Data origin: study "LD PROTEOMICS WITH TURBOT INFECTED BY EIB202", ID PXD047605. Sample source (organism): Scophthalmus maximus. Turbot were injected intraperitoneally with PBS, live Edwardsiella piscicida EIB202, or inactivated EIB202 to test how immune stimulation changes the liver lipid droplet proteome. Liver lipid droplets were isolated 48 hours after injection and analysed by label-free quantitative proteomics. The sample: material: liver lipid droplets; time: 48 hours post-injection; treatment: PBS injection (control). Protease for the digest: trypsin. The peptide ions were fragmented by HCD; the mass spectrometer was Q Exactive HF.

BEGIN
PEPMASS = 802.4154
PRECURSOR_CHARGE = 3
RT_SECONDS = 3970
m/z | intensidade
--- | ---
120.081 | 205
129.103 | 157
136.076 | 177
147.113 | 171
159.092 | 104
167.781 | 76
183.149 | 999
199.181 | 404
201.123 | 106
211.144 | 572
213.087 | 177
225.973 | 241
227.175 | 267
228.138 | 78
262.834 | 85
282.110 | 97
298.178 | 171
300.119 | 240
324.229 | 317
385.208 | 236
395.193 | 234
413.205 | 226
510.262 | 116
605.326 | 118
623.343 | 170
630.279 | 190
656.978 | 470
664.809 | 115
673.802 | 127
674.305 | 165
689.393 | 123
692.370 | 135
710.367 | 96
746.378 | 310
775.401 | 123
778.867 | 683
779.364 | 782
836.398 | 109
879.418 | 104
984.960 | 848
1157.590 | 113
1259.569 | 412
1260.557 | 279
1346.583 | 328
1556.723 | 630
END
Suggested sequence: LLPIPDSLPISPDDGEHADIYK (confidence 90%)
Mods: none | Molecular formula: C109H169N25O36 | Theoretical neutral mass: 2404.2162 Da | Precursor mass error: +3.4 ppm | Matched intensity: 73% | Order not shown by the fragments: P5-L8, P9-I10, P12-E16, H17-Y21
Explained peaks:
147.113,y1
746.378,y6
1259.569,y11
630.279,y11++
1346.583,y12
673.802,y12++
1556.723,y14
778.867,y14++
984.960,y18++
227.175,b2
324.229,b3
129.103,y1-H2O
199.181,a2
183.149,int(LP-CO)
201.123,int(SL)
211.144,int(LP)
213.087,int(PD)
282.110,int(PDS-H2O)
298.178,int(SLP)
300.119,int(PDS)
413.205,int(IPDS)
623.343,int(PIPDSL)
136.076,imm(Y)
674.305,y12++ isotope
779.364,y14++ isotope